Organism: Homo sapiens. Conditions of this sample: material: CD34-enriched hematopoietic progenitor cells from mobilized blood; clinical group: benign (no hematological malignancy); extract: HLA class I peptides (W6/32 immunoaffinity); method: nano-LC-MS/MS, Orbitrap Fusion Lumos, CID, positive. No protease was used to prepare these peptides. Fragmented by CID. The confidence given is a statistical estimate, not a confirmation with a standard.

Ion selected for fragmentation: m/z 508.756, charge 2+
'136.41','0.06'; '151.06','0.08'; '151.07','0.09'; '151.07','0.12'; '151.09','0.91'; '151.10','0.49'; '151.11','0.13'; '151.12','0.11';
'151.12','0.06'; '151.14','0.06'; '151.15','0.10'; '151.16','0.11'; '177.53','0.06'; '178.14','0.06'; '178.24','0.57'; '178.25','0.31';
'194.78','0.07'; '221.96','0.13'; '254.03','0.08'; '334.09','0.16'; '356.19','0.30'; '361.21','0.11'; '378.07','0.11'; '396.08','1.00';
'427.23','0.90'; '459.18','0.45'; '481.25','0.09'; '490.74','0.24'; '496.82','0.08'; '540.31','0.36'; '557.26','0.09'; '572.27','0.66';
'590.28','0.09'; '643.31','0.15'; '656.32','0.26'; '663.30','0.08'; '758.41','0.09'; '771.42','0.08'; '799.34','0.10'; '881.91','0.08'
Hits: {"EEFALASHL": "99%"}
Modifications: none | Molecular formula: C46H69N11O15 | Explained intensity: 33% | Organism: Homo sapiens
Assignments:
- y3, 356.19
- y4, 427.23
- b4-H2O, 459.18
- y5, 540.31
- b5-H2O, 572.27
- b5, 590.28
- b6-H2O, 643.31
- y7, 758.41